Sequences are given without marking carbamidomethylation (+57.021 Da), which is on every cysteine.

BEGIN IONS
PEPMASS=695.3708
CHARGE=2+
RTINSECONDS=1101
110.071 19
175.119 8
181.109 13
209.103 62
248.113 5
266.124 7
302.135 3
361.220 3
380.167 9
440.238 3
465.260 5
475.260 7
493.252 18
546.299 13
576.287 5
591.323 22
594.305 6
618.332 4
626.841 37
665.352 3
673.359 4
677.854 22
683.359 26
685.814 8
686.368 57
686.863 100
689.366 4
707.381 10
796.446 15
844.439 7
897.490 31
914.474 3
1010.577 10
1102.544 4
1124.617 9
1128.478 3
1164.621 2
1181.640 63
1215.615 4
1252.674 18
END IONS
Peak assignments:
175.119: y1 +R
361.220: y3 +SV
475.260: y4 +N
546.299: y5 +A
683.359: y6 +H
796.446: y7 +L
897.490: y8 +T
1010.577: y9 +L
1124.617: y10 +N
1181.640: y11 +G
591.323: y11^2+
1252.674: y12 +A
626.841: y12^2+
209.103: b2 +HA
266.124: b3 +G
380.167: b4 +N
493.252: b5 +L
594.305: b6 +T
707.381: b7 +L
844.439: b8 +H
1215.615: b12
665.352: y6-H2O
440.238: y8-H2O^2+
1164.621: y11-NH3
618.332: y12-NH3^2+
248.113: b3-H2O
576.287: b6-H2O
689.366: b7-H2O
181.109: a2
465.260: a5
686.368: parent-H2O^2+
686.863: parent-NH3^2+
110.071: imm H
Candidates:
1. HAGNLTLHANSVR | very high, 99%
PTMs: none | Molecular formula: C58H96N22O18 | Theoretical neutral mass: 1388.7273 Da | Backbone bonds with an ion: 11 of 12 | Order not fixed by the main ion series: S11-V12

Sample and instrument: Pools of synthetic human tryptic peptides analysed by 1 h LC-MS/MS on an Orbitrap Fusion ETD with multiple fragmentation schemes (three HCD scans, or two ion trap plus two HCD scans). The sample: run type: standard. The spectra were recorded with HCD fragmentation. Sample: chemically synthesised peptides.